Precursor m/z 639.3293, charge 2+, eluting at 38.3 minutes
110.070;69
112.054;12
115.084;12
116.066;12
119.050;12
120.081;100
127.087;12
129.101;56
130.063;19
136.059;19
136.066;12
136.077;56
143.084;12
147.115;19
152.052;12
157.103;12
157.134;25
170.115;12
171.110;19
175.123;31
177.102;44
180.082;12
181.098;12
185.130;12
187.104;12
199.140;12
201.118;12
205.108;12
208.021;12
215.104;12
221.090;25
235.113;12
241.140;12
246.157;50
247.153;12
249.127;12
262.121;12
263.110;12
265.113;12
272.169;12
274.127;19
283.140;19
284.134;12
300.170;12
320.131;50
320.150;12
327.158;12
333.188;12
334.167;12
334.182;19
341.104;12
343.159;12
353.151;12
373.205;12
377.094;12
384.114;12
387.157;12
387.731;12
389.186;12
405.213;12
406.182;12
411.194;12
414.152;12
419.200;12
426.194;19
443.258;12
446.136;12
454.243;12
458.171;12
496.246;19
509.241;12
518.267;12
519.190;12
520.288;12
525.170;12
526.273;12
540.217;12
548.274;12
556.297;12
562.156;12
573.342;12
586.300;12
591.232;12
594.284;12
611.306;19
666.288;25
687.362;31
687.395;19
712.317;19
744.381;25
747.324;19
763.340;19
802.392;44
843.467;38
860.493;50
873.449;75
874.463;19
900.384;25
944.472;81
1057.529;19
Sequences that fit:
1) YGLAADNVLDAR (confident, 98%)
Calculated monoisotopic mass: 1276.6412 Da
Mass error: +2.3 ppm
Matched intensity: 19%
Observed mass: 1276.644 Da
Residues whose order the peaks leave open: Y1-G2, D6-N7, V8-D10, A11-R12
Peaks accounted for: 136.077 [imm(Y)], 221.090 [b2], 246.157 [y2], 334.182 [b3], 405.213 [b4], 520.288 [y10-H2O++], 573.342 [y5], 802.392 [y7], 873.449 [y8], 944.472 [y9]

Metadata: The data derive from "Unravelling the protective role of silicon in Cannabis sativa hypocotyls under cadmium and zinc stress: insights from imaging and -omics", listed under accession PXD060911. The sample originates from Cannabis sativa. Recorded for this sample: material: hypocotyl; treatment: control. The digestion used trypsin. MS2 spectra: CID, acquired on TripleTOF 6600.